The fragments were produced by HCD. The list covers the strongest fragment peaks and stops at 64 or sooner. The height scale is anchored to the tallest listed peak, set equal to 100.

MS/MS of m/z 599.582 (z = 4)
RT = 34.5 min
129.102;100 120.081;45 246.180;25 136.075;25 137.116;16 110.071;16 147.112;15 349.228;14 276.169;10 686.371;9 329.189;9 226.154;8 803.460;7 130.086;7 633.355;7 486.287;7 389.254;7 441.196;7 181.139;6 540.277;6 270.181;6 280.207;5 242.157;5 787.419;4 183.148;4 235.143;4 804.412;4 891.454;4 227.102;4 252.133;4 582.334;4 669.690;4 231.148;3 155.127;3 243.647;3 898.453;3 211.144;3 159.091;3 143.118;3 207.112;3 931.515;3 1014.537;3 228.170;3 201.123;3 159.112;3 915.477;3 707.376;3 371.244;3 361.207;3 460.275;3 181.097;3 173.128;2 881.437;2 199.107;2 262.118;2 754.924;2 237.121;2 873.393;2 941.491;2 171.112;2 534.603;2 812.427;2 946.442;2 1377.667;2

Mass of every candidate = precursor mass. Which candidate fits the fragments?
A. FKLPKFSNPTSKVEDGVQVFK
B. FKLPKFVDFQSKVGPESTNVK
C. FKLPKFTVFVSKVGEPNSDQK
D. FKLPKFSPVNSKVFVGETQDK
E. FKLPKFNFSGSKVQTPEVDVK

The peptide is FKLPKFNFSGSKVQTPEVDVK (E).

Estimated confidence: 99%
Peak identities: 120.08 imm. F, 129.10 y1-H2O, 130.09 y1-NH3, 147.11 y1, 228.17 y2-H2O, 235.14 b4-NH3(2+), 246.18 y2, 276.17 b2, 361.21 y3, 371.24 b3-H2O, 389.25 b3, 441.20 internal-PEVD, 460.28 y4, 669.69 y18(3+), 686.37 y6, 707.38 y19(3+), 787.42 y7, 891.45 y16(2+), 898.45 y8-NH3, 915.48 y8, 1014.54 y9